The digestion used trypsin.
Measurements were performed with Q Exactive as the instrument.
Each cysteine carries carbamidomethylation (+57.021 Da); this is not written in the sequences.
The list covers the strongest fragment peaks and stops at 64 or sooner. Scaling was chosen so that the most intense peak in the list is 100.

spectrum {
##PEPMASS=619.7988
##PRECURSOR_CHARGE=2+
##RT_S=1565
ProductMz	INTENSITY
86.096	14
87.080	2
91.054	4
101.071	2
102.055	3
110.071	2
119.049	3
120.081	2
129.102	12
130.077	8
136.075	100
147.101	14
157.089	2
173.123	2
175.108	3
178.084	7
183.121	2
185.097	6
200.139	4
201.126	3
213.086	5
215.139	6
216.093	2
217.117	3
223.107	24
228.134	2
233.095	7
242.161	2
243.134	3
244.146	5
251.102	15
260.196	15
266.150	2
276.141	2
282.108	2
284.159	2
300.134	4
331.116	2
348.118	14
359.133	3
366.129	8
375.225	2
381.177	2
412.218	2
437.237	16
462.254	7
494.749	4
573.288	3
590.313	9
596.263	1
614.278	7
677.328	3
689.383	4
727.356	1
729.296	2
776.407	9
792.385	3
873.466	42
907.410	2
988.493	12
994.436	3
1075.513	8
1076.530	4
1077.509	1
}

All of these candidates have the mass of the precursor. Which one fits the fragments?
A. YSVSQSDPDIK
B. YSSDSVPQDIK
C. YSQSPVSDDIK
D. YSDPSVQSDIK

It's D: YSDPSVQSDIK. A count of matched b and y ions gives 6 for A, 6 for B, 6 for C and 12 for D.

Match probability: 99%
Assignments: imm L/I at 86.096; imm Q at 101.071; y1-H2O at 129.102; imm Y at 136.075; int. VQ-CO at 200.139; int. DP at 213.086; a2 at 223.107; int. VQ at 228.134; b2 at 251.102; y2 at 260.196; int. PSV-H2O at 266.150; int. PSV at 284.159; b3-H2O at 348.118; b3 at 366.129; y3 at 375.225; int. PSVQ at 412.218; y8++ at 437.237; y4 at 462.254; y9++ at 494.749; y5-NH3 at 573.288; y5 at 590.313; int. PSVQSD at 614.278; y6 at 689.383; y7 at 776.407; y8 at 873.466; y9 at 988.493